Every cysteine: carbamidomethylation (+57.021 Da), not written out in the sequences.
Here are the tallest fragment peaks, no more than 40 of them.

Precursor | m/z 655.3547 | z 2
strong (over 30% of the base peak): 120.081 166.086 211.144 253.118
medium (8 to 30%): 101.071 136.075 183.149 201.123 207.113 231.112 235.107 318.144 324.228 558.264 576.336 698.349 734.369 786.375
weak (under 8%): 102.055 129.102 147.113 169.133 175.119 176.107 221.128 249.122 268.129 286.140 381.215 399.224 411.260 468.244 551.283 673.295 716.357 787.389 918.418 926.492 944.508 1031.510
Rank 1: FTSPSTLPLISF (0.90)
Mods: none; Formula: C63H96N12O18; Monoisotopic mass: 1308.6966 Da; Explained intensity: 73%; Bonds covered: 5 of 11; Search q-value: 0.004; Species: Mus musculus; Measured neutral mass: 1308.695 Da; Peptide ends: one end was not made by the enzyme; Order not fixed by the main ion series: F1-T2, S3-L7, P8-L9
Matched peaks: [(253.118, "y2"), (166.086, "y1"), (120.081, "F immonium"), (211.144, "LP internal"), (324.228, "LPL internal"), (201.123, "IS internal"), (183.149, "LP-CO internal"), (734.369, "b7"), (231.112, "b2-H2O"), (576.336, "y5"), (235.107, "y2-H2O"), (318.144, "b3-H2O"), (716.357, "b7-H2O"), (268.129, "TSP-H2O internal"), (221.128, "a2"), (286.140, "TSP internal"), (926.492, "b9-H2O"), (249.122, "b2"), (399.224, "PSTL internal"), (411.260, "PLIS internal"), (944.508, "b9")]

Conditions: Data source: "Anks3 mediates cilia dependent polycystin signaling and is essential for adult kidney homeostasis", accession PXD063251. The sample was obtained from Mus musculus. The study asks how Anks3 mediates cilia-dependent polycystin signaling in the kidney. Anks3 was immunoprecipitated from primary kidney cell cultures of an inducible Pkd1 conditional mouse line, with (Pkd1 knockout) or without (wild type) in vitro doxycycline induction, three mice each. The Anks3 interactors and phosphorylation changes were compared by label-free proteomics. Experimental condition: strain: Pkd1 flox/flox; Pax8rtTA; TetOCre; material: primary kidney cell culture; extract: anti-Anks3 immunoprecipitate, 75 kDa gel band. Proteins were digested with trypsin. The peptides were measured on Q Exactive Plus.